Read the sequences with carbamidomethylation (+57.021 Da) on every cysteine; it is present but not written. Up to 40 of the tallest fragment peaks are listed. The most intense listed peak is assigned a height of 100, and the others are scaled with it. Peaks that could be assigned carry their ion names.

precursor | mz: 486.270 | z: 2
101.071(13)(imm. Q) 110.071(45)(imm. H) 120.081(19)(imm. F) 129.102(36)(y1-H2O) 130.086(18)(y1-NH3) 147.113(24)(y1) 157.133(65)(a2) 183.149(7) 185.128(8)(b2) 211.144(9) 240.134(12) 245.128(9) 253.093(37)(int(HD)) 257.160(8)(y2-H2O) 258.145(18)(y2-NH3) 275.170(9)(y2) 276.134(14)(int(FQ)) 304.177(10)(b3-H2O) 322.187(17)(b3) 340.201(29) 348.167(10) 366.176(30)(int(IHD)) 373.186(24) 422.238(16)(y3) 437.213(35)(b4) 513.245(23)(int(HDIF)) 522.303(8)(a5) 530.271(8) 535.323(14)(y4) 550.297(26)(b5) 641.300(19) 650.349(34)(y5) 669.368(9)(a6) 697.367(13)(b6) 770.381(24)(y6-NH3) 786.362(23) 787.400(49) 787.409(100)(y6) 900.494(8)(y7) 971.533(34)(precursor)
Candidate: AIHDIFQK
P(correct): 99%
Modified residues: none; Chemical formula: C45H70N12O12; Matched intensity: 78%; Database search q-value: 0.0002

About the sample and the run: Digest: trypsin. Spectra were acquired on Orbitrap Fusion Lumos.